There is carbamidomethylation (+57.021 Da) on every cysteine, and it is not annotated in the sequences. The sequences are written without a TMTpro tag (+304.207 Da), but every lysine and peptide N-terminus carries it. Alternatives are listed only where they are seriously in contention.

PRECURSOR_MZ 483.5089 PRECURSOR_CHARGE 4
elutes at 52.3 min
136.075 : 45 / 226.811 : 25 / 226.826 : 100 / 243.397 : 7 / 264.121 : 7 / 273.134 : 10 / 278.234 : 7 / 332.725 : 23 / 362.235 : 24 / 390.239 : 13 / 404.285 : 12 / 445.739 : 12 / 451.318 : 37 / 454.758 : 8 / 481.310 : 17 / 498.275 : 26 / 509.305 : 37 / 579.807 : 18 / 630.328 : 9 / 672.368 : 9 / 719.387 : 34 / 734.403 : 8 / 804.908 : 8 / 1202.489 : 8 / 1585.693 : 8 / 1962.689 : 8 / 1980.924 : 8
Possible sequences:
1. GFYTYSEDGKR: very strong
Calculated monoisotopic mass: 1930.0082 Da; Cleavages seen: 8 of 10; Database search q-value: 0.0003; Protein match: enoyl-CoA hydratase (Bd1836, Q6MM12); Location: 591-601; Neutral mass: 1930.006 Da; Order not shown by the fragments: G9-R11
Assignments:
  332.725 y3^2+
  390.239 y4^2+
  454.758 y5^2+
  498.275 y6^2+
  579.807 y7^2+
  630.328 y8^2+
  362.235 b1
  509.305 b2
  672.368 b3
  481.310 a2
  734.403 internal EDGK
  136.075 immonium Y

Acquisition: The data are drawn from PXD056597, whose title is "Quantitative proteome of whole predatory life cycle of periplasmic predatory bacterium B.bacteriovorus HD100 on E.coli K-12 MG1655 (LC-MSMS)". The sample was obtained from Bdellovibrio bacteriovorus HD100. Recorded for this sample: strain: HD100 and K-12 MG1655; material: cell pellet; genotype: wild type; medium: Ca/HEPES buffer. Proteins were proteolysed with trypsin. What were the spectra measured on? Orbitrap Fusion Lumos.